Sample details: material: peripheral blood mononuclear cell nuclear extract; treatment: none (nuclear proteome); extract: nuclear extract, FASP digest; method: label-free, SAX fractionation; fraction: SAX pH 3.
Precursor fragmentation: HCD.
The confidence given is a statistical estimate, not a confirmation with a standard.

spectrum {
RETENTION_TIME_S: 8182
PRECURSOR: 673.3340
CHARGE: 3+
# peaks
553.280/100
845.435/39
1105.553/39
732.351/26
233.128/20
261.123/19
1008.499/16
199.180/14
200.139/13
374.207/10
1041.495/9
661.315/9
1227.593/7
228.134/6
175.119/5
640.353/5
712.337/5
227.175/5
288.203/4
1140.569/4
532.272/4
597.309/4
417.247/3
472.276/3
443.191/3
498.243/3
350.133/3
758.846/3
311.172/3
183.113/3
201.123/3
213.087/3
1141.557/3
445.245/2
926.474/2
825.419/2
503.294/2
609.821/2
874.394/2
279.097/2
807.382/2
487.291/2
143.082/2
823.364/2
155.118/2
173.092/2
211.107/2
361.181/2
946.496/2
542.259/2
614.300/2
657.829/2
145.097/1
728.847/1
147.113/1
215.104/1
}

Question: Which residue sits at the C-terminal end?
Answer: Arginine, R.

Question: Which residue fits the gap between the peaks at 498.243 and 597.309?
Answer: The gap is 99.066, which matches valine (V), residue mass 99.068.

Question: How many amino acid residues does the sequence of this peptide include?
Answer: 18 residues.

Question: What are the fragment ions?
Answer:
- y1 +R, 175.119
- y3 +AD, 361.181
- y4 +H, 498.243
- y5 +V, 597.309
- y6 +D, 712.337
- y7 +L, 825.419
- y8 +T, 926.474
- y9 +D, 1041.495
- y10 +V, 1140.569
- y11 +S, 1227.593
- y11++, 614.300
- b2 +NL, 228.134
- b2-NH3, 211.107
- b3-H2O, 311.172
- a2, 200.139

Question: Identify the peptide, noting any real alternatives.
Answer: NLTAYDLSVDTLDVHADR
How sure: 0.99